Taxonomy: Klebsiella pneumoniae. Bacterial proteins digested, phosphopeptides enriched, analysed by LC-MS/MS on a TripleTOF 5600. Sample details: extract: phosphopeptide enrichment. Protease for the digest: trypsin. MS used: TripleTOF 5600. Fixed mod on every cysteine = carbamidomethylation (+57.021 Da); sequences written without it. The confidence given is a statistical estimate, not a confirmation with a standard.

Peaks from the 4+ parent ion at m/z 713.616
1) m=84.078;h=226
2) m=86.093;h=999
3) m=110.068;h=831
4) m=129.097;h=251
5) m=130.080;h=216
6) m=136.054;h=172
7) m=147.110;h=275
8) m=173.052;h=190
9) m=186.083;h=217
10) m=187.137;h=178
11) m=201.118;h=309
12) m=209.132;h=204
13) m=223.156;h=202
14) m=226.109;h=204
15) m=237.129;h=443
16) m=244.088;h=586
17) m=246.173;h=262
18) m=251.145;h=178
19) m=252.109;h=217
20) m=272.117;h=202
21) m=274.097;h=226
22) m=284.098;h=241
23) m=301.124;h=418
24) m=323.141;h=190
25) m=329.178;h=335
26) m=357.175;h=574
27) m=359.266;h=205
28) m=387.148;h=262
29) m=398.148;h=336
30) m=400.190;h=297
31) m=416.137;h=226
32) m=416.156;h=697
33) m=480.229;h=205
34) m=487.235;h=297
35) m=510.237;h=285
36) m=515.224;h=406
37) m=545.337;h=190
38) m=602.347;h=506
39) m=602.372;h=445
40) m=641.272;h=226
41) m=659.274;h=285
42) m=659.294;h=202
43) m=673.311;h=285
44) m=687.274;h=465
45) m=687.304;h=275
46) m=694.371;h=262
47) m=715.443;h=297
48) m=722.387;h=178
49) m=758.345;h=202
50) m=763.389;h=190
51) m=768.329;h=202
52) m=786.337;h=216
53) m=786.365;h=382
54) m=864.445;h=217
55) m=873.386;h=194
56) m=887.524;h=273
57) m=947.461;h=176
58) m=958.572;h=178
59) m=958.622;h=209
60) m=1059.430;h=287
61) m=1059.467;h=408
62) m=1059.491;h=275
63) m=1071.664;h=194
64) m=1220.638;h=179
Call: DGVDYHVSADLTGQANHLAATIGADIVK
Match confidence: fairly high
Mods: none
Elemental formula: C123H195N35O43
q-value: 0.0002
Observed mass: 2850.435 Da
Explained peaks: y6 602.347 | b6 687.274 | y7 715.443 | b10 1059.430 | y9 887.524 | b4 387.148 | b7 786.337 | y3 359.266 | a7 758.345 | b7-H2O 768.329 | b8 873.386 | y5 545.337 | y22^3+ 722.387 | y10 958.572